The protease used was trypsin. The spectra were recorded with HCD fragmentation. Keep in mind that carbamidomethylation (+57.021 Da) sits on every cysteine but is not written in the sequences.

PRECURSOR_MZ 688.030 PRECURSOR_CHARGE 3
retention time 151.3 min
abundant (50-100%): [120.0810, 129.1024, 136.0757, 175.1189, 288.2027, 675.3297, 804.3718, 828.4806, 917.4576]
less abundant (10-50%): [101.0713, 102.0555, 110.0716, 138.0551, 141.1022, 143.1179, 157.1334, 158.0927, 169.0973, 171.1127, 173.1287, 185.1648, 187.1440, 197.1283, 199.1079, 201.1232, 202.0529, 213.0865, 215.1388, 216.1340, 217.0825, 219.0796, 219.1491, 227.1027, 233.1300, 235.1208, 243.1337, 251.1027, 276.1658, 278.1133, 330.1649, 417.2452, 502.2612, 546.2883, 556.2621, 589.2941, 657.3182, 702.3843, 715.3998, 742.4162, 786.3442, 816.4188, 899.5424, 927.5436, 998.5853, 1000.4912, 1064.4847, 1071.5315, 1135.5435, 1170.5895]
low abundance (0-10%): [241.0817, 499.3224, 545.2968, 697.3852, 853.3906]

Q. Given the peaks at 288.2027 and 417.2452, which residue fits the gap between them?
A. Delta = 129.0425; match: glutamate (E) (residue mass 129.0426).

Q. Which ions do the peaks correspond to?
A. 102.0555 (imm. E); 143.1179 (a2); 158.0927 (y1-NH3); 171.1127 (b2); 173.1287 (int IS-CO); 175.1189 (y1); 201.1232 (int IS); 215.1388 (int EL-CO); 216.1340 (int SK); 217.0825 (int SE); 219.0796 (int AM(+15.99)); 243.1337 (int EL); 288.2027 (y2); 330.1649 (int SEL); 417.2452 (y3); 499.3224 (b5); 546.2883 (y4); 657.3182 (y5-H2O); 675.3297 (y5); 697.3852 (b7-H2O); 715.3998 (b7); 804.3718 (y6); 828.4806 (b8); 917.4576 (y7); 927.5436 (b9); 998.5853 (b10); 1000.4912 (y8-CH4SO); 1064.4847 (y8); 1071.5315 (y9-CH4SO)

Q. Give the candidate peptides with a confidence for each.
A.
  IGISKSELVAM(+15.99)LEEEELR 0.99

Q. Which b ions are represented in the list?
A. b2, b5, b7, b8, b9 and b10.

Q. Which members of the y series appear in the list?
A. y1, y2, y3, y4, y5, y6, y7 and y8.

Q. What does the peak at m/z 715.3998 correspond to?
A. m/z 715.3998: b7, the first 7 residues (IGISKSE), charge 1+.

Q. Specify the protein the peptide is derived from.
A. ADP-ribosylation factor-like protein 1 (ARL1, P40616), residues 100 to 117.